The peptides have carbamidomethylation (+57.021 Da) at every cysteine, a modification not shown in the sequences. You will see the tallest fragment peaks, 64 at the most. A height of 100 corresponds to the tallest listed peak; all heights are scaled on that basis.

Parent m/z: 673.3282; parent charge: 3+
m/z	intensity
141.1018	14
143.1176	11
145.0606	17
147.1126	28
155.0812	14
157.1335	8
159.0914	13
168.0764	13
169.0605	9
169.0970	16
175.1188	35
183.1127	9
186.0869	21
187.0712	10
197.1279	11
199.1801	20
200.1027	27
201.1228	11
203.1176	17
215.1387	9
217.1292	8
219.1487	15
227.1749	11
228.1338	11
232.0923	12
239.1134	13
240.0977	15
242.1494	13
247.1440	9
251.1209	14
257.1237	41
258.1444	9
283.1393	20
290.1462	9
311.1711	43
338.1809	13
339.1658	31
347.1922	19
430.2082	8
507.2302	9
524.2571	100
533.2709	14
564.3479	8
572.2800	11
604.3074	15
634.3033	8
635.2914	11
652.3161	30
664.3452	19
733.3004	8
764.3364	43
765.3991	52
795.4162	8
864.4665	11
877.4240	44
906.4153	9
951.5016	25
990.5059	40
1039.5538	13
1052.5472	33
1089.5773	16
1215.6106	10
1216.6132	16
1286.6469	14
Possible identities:
#1 SGSPANFAAYTSVLQPHDR (99%)
Chemical formula: C88H132N26O29
Precursor mass error: -1.3 ppm
Explained intensity: 35%
Backbone bonds with an ion: 12 of 18
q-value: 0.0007
Peptide ends: one end was not made by the enzyme
Residues whose order the peaks leave open: S1-G2, P4-A8, P16-H17
Fragment annotation: y1 175.1188, y2 290.1462, y4 524.2571, y5 652.3161, y6 765.3991, y7 864.4665, y8 951.5016, y9 1052.5472, y10 1215.6106, y11 1286.6469, b2 145.0606, b3 232.0923, y4-NH3 507.2302, y5-H2O 634.3033, y5-NH3 635.2914, int(PAN) 283.1393, int(PANF) 430.2082, int(PANFAA) 572.2800

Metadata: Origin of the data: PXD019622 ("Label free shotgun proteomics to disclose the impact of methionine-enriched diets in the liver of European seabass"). Sample species: Dicentrarchus labrax. Sample conditions: material: liver; time: 85 days of feeding. Cleavage enzyme: trypsin. The spectra were recorded on Q Exactive.